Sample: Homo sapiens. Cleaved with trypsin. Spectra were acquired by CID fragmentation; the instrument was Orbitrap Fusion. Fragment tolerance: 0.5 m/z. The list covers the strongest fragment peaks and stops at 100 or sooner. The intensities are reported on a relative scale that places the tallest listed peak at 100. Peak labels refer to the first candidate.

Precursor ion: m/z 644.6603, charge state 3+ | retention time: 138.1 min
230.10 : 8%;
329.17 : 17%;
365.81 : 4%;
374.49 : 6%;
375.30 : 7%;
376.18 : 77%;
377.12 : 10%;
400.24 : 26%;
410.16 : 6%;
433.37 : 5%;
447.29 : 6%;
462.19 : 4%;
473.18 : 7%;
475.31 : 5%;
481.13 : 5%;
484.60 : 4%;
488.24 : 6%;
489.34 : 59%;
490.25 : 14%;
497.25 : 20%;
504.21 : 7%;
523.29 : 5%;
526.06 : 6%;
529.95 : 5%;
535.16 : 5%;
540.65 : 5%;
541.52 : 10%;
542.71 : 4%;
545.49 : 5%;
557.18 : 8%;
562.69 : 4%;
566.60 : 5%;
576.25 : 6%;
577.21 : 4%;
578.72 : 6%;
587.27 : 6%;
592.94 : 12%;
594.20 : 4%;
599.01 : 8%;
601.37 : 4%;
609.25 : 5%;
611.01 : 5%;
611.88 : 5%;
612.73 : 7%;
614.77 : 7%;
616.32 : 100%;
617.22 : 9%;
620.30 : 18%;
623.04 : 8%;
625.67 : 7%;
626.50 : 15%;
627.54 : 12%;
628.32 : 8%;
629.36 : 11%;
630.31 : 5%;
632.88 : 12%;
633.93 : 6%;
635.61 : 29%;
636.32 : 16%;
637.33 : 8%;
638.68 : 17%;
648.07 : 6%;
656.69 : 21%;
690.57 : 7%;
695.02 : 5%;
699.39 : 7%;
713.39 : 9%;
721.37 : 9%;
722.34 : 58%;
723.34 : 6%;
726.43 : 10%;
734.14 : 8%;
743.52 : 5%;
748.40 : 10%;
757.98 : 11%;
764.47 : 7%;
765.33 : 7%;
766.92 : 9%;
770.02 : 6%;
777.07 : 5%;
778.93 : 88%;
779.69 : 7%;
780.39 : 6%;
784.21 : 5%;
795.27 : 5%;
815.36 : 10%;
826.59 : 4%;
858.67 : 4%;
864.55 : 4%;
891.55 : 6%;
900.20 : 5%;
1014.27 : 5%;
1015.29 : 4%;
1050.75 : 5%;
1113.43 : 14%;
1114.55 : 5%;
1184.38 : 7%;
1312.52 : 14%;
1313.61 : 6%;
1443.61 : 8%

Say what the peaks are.
ion	m/z
y1	376.18
y2	489.34
y3	620.30
y4	748.40
y7^2	541.52
y11^2	726.43
y12^2	777.07
b4	481.13
b9	1014.27
b10	1113.43
b10^2	557.18
b11	1184.38
b11^2	592.94
b12	1312.52
b12^2	656.69
b13	1443.61
b13^2	722.34
b14^2	778.93
b13-H2O^2	713.39
prec-H2O^3	638.68
y1 M+1	377.12
y2 M+1	490.25
b10 M+1	1114.55
b12 M+1	1313.61

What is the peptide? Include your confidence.
TDYTGPESYVAQMIK[TMT6plex], secure, 99%

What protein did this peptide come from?
Inositol 1,4,5-trisphosphate-gated calcium channel ITPR3 (ITPR3, Q14573), residues 2581 to 2595.

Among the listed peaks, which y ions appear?
y1, y2, y3, y4, y7, y11 and y12.

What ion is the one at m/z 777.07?
m/z 777.07 is labelled y12^2, which refers to the last 12 residues (TGPESYVAQMIK), charge 2+.

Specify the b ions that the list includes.
b4, b9, b10, b11, b12, b13 and b14.